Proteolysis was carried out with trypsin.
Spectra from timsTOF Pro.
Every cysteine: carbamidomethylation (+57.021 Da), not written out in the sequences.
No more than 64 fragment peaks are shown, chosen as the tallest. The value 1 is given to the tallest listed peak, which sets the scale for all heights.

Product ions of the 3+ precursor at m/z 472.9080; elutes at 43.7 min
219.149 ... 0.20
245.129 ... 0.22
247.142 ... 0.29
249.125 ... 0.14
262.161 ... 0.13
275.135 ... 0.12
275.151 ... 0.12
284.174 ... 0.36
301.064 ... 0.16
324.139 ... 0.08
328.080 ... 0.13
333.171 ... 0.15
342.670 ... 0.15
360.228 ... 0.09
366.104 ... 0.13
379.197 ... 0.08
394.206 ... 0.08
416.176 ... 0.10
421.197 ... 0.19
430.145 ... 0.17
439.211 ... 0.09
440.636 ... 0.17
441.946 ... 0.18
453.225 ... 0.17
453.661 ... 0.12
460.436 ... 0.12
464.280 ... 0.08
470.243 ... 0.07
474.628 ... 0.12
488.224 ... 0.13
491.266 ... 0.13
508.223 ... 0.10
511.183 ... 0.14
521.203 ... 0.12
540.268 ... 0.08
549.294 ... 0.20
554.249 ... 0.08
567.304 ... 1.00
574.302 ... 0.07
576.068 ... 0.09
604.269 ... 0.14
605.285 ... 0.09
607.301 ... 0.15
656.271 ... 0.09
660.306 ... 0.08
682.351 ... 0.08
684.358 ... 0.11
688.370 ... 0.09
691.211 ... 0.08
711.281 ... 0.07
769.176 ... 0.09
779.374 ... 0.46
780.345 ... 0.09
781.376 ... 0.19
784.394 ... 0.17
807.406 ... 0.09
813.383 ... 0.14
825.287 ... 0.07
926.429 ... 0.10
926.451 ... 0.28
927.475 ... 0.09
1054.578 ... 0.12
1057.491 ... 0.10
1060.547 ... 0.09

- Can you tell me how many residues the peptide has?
  Its length is 11 residues.

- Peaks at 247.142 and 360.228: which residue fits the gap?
  That is a gap of 113.086, so it matches leucine or isoleucine (L/I) (residue mass 113.084).

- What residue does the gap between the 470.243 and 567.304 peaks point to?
  Subtraction gives 97.061, which matches the residue mass of proline (P) (97.053).

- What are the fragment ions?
  284.174 -> y2 +HK | 470.243 -> y3 +W | 567.304 -> y4 +P | 779.374 -> y6 +PD | 926.451 -> y7 +F | 1057.491 -> y8 +M | 247.142 -> b2 +VF | 360.228 -> b3 +I | 491.266 -> b4 +M | 453.225 -> y3-NH3 | 549.294 -> y4-H2O | 219.149 -> a2 | 421.197 -> int(PWH)

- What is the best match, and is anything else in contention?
  #1 VFIMFPDPWHK (0.99)

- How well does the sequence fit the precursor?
  A theoretical m/z of 472.9093 puts the error at -2.7 ppm.

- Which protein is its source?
  tRNA (guanine-N(7)-)-methyltransferase (trmB, B8GX04), residues 127 to 137.

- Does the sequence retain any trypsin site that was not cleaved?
  Zero missed sites.

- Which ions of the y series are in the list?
  y2, y3, y4, y6, y7 and y8.